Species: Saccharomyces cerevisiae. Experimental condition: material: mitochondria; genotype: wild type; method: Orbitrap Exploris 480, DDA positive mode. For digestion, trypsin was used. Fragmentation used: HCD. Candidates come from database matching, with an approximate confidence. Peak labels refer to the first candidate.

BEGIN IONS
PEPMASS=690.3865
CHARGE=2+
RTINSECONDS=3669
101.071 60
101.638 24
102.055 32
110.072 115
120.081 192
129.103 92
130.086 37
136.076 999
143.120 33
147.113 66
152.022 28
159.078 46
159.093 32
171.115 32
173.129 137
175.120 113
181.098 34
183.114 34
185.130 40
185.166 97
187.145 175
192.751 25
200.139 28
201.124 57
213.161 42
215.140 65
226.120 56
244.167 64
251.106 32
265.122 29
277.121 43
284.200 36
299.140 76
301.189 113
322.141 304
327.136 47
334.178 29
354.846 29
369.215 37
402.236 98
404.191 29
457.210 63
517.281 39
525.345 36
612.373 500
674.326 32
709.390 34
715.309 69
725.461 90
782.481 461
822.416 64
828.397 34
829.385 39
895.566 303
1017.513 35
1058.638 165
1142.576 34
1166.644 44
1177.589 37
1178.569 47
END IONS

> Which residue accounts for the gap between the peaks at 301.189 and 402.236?
gap=101.047; residue=threonine (T); residue mass=101.048

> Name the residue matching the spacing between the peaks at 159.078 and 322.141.
Observed 163.063, residue mass 163.063, matched to tyrosine (Y).

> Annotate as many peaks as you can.
129.103 [y1-H2O], 130.086 [y1-NH3], 136.076 [imm Y], 143.120 [LG-CO internal], 147.113 [y1], 159.078 [b2], 171.115 [LG internal], 187.145 [LT-CO internal], 215.140 [LT internal], 244.167 [y2], 284.200 [LGI internal], 299.140 [YY-CO internal], 301.189 [y3], 322.141 [b3], 327.136 [YY internal], 334.178 [YLG internal], 369.215 [PLTG internal], 402.236 [y4], 612.373 [y6], 725.461 [y7], 782.481 [y8], 895.566 [y9], 1058.638 [y10]

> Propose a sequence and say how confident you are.
TGYYLGIPLTGPK [99%]

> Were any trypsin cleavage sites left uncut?
No, none.